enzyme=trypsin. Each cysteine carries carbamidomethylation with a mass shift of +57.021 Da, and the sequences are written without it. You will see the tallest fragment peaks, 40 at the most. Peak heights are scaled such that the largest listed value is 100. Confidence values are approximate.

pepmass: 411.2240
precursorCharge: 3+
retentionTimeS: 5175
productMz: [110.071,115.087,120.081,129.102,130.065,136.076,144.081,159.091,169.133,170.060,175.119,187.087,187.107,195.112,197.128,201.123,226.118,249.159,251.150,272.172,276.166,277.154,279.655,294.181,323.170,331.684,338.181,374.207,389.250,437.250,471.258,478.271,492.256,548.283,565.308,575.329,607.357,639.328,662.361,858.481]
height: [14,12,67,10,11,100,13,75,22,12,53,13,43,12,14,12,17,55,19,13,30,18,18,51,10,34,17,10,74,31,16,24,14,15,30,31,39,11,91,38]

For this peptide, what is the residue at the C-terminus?
Arginine, symbol R.

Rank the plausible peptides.
LHTGTFWLTR
Reliability: high

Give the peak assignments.
y1 at 175.119, y2 at 276.166, y3 at 389.250, y4 at 575.329, b2 at 251.150, y4-NH3^2 at 279.655, b5-H2O at 492.256, b6-H2O at 639.328, internal TFWL at 548.283, Imm-H at 110.071, Imm-F at 120.081, Imm-W at 159.091
Probable co-eluting peptide: LYPPVPQVYR [z=3] - b2 at 277.154, y2 at 338.181, b3 at 374.207, y3 at 437.250, b4 at 471.258, y4 at 565.308, y5 at 662.361, y7 at 858.481